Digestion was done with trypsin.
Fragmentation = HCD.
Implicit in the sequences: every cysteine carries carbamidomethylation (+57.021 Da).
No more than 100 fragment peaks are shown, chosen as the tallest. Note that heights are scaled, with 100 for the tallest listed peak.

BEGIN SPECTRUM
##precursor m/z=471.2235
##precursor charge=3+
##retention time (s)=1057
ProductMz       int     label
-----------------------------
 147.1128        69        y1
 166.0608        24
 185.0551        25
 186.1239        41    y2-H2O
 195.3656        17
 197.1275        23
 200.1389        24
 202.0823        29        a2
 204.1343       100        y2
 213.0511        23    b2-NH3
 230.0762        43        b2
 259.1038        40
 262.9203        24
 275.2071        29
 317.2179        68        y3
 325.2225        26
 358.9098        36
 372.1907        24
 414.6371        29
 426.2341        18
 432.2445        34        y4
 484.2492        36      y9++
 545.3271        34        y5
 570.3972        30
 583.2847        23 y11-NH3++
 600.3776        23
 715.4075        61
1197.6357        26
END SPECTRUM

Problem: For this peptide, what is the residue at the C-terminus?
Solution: K, lysine.

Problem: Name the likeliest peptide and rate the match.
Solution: NDNTGNNHLDIGK
Probability correct: 99%

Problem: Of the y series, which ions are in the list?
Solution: y1, y2, y3, y4, y5 and y9.

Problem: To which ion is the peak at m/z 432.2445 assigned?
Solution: The peak at m/z 432.2445 comes from y4, that is, the last 4 residues (DIGK), charge 1+.